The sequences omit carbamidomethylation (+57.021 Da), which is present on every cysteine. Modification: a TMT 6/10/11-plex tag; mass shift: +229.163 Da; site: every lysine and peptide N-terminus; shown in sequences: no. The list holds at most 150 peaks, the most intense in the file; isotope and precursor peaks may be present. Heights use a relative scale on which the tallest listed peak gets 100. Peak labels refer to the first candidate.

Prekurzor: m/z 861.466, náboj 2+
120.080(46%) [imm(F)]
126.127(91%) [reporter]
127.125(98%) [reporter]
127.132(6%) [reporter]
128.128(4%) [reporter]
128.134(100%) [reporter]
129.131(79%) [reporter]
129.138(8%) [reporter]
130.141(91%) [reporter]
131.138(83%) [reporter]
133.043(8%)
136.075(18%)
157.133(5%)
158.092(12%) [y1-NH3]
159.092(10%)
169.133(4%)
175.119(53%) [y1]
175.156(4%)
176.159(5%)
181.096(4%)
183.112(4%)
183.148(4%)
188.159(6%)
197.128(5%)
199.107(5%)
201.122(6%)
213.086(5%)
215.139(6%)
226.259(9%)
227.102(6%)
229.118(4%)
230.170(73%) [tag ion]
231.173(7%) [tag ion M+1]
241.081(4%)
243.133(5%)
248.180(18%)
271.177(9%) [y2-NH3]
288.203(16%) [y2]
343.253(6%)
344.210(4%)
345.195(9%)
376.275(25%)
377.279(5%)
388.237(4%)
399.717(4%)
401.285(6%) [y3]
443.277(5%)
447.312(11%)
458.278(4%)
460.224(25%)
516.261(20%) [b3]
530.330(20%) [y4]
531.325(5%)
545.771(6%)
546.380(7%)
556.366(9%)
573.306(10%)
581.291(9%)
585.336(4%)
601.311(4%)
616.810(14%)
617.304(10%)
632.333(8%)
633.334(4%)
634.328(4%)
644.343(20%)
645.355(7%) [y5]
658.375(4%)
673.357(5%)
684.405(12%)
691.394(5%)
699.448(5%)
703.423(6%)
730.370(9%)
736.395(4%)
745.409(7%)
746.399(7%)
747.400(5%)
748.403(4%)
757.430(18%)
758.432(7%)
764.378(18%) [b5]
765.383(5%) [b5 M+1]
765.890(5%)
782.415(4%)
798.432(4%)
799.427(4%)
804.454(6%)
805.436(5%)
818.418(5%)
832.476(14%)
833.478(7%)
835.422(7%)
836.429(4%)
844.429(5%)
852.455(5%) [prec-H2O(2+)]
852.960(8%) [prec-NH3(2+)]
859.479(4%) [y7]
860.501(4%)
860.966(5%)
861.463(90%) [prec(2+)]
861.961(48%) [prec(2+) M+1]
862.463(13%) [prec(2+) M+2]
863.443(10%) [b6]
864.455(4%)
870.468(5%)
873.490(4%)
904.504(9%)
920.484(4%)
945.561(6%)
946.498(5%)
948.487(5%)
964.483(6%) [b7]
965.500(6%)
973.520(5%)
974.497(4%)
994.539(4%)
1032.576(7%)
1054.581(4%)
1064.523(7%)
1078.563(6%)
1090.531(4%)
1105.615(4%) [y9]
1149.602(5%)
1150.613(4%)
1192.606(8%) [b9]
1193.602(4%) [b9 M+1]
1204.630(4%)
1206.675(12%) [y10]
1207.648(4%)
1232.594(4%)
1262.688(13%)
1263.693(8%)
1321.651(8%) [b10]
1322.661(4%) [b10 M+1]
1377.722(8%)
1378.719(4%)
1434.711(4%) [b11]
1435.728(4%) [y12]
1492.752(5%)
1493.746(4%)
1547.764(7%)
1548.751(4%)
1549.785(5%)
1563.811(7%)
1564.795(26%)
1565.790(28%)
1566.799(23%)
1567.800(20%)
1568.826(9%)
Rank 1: GNDTFVTLDEILR
Confidence: near certain, 99%
Monoisotopic mass: 1720.9199 Da; Intensity explained: 57%; Bond coverage: 11 of 12; Protein match: Double-strand break repair protein MRE11 (MRE11, P49959); Observed mass: 1720.917 Da; Residues whose order the peaks leave open: N2-D3

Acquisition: The analysed material came from Homo sapiens. Conditions of this sample: strain: SaOS-2; material: osteosarcoma cells; tmt mix: MST4 overexpression and empty vector control, three replicates each. Enzymatic digestion was performed using trypsin. Note that the data were acquired on Orbitrap Fusion with HCD fragmentation.